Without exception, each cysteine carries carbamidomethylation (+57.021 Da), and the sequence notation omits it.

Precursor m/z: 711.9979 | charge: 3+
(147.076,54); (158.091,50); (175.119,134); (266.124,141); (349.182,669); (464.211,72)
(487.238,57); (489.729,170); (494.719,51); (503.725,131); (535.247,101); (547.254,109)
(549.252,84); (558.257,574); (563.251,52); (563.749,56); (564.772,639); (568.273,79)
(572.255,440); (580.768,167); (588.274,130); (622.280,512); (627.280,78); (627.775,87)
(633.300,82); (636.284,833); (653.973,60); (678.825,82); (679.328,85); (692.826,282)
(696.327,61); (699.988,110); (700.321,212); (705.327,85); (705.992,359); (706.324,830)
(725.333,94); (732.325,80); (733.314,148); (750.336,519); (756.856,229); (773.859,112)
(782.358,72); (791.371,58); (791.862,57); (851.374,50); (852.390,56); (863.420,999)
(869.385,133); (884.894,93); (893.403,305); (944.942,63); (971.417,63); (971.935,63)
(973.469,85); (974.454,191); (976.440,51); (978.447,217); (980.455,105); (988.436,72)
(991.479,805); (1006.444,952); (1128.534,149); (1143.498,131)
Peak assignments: y1+ +R at 175.119, y3+ +SS at 349.182, y4+ +D at 464.211, y5+ +A at 535.247, y6+ +S at 622.280, y7+ +Q at 750.336, y8+ +L at 863.420, y9+ +Q at 991.479, y10+ +H at 1128.534, y10++ at 564.772, y11++ +H at 633.300, y13++ +GS at 705.327, y14++ +H at 773.859, y17++ +GER at 944.942, y18+++ +A at 653.973, b6+ at 588.274, b7+ +H at 725.333, b8+ +G at 782.358, b9+ +S at 869.385, b10+ +H at 1006.444, b10++ at 503.725, b11+ +H at 1143.498, b11++ at 572.255, b12++ +Q at 636.284, b13++ +L at 692.826, b14++ +Q at 756.856, b17++ +SAD at 893.403, y1-NH3+ at 158.091, y7-H2O+ at 732.325, y7-NH3+ at 733.314, y9-H2O+ at 973.469, y9-NH3+ at 974.454, y9-H2O++ at 487.238, y13-H2O++ at 696.327, b9-H2O+ at 851.374, b10-H2O+ at 988.436, b10-H2O++ at 494.719, b11-H2O++ at 563.251, b12-H2O++ at 627.280, b12-NH3++ at 627.775, b15-H2O++ at 791.371, b15-NH3++ at 791.862, b17-NH3++ at 884.894, a2+ at 147.076, a10+ at 978.447, precursor-H2O+++ at 705.992, precursor-NH3+++ at 706.324, HQ internal at 266.124, b11-H2O++ M+1 at 563.749
Peptide candidates:
#1 SSAGERHGSHHQLQSADSSR | confident, 99%
Modified residues: none; Error: +1.1 ppm; Cleavages seen: 15 of 19; Source protein: Filaggrin (FLG, P20930); Species: Homo sapiens; Observed mass: 2132.972 Da; Order taken from the database: G4-R6

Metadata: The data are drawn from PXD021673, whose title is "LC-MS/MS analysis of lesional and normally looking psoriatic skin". Species: Homo sapiens. Conditions of this sample: material: healthy skin; clinical group: healthy volunteer. The digest was prepared with trypsin. Fragment spectra were generated by HCD and measured on Q Exactive.